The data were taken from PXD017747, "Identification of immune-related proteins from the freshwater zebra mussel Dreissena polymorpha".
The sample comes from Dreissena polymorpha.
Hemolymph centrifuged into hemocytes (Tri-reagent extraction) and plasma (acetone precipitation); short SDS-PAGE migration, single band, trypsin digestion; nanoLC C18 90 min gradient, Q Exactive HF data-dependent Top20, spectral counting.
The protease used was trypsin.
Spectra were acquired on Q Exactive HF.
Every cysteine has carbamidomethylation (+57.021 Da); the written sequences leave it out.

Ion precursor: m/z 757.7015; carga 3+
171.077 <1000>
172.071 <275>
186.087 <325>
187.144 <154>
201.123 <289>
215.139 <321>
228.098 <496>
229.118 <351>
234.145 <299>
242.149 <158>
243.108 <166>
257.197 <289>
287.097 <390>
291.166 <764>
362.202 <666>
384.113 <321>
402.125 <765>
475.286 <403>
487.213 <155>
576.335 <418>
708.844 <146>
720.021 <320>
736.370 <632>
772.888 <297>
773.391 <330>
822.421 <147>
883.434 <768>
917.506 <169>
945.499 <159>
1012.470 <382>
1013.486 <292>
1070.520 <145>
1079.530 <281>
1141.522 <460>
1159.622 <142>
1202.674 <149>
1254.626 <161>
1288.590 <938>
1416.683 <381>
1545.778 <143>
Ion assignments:
y2 +SK	234.145
y3 +G	291.166
y4 +A	362.202
y5 +L	475.286
y6 +T	576.335
y7 +C	736.370
y8 +F	883.434
y9 +E	1012.470
y10 +E	1141.522
y11 +F	1288.590
y12 +K	1416.683
y12²⁺	708.844
y13²⁺ +K	772.888
y14²⁺ +V	822.421
y20²⁺	1079.530
y20³⁺	720.021
b2 +(ac)-AG	171.077
b3 +G	228.098
y20-H2O²⁺	1070.520
internal GGG	172.071
internal TL-CO	187.144
internal DL-CO	201.123
internal TL	215.139
internal DL	229.118
internal LAG	242.149
internal KK	257.197
internal GGGD	287.097
y13²⁺ iso1	773.391
Rank 1: (ac)-AGGGDDLVKKFEEFCTLAGSK
Chance of being right: 99%
Formula: C99H155N25O34S
Bonds covered: 16 of 20
Precursor neutral mass: 2270.083 Da